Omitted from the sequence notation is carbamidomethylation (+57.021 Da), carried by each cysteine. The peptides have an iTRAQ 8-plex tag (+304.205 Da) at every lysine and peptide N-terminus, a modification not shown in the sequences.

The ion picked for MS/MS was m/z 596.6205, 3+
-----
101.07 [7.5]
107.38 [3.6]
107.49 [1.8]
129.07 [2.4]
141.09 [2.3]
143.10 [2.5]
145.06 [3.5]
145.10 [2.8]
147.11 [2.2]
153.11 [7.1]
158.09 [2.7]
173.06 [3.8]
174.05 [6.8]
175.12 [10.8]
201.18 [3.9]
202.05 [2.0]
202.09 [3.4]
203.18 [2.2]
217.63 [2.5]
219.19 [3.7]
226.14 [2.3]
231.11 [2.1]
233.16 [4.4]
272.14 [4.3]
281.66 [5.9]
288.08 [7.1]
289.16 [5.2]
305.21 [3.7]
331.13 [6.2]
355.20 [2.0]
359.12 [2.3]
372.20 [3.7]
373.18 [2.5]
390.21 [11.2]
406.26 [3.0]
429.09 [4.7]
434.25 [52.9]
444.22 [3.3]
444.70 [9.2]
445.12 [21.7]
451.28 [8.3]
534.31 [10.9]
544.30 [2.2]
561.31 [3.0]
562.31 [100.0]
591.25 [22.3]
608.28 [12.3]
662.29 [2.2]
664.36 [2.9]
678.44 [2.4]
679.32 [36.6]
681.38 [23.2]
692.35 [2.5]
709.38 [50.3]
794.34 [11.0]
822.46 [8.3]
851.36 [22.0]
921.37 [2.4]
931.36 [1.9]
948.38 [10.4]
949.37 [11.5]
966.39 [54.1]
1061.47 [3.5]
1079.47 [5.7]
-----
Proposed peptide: EQFLDGDAW[Dioxidation]TNR
Reliability: high, 90%
Mods: dioxidation on W9; Theoretical neutral mass: 1786.8429 Da; Stretches of unproven order: none
Fragment ions: 101.07 Imm-Q; 145.06 int(DG-CO); 158.09 y1-NH3; 173.06 int(DG); 175.12 y1; 272.14 y2-NH3; 288.08 int(DGD); 289.16 y2; 305.21 tag ion; 359.12 int(DGDA); 372.20 y3-H2O; 373.18 y3-NH3; 390.21 y3; 406.26 a1; 434.25 b1; 534.31 a2; 544.30 b2-H2O; 562.31 b2; 591.25 y4-NH3; 608.28 y4; 662.29 y5-NH3; 679.32 y5; 681.38 a3; 692.35 b3-NH3; 709.38 b3; 794.34 y6; 822.46 b4; 851.36 y7; 948.38 y8-H2O; 949.37 y8-NH3; 966.39 y8; 1061.47 y9-H2O; 1079.47 y9

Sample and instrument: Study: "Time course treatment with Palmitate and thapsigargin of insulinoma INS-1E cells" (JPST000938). The sample was prepared from Rattus rattus. Sample details: material: INS-1E insulinoma cells; strain: INS-1E. Protease: trypsin. The peptide ions were fragmented by HCD; the mass spectrometer was LTQ Orbitrap Velos.